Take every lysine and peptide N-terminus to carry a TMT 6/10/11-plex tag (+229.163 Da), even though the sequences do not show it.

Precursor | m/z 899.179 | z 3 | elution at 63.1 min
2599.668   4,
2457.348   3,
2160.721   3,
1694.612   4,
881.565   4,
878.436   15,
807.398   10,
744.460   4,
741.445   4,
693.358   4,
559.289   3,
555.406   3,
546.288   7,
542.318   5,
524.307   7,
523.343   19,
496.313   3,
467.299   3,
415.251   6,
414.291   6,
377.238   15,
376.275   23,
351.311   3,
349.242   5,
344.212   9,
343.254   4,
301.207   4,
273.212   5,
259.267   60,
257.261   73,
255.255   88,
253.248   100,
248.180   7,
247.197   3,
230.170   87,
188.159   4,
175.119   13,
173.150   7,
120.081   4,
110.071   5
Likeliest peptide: NAMFGGAVTGALVSAASNNKK [90%]
Monoisotopic mass: 2694.5096 Da
Matched intensity: 26%
Cleavages seen: 7 of 20
Taxon: Pisum sativum
Ion assignments:
  376.28 y1
  344.21 b1
  415.25 b2
  546.29 b3
  693.36 b4
  807.40 b6
  878.44 b7
  120.08 F immonium
  230.17 intact tag

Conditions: Origin (species): Lathyrus oleraceus subsp. oleraceus. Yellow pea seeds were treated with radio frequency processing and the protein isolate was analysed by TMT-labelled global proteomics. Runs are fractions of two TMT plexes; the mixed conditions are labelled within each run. Conditions of this sample: material: seed protein isolate. The peptides come from proteins digested with trypsin. Instrument: Q Exactive.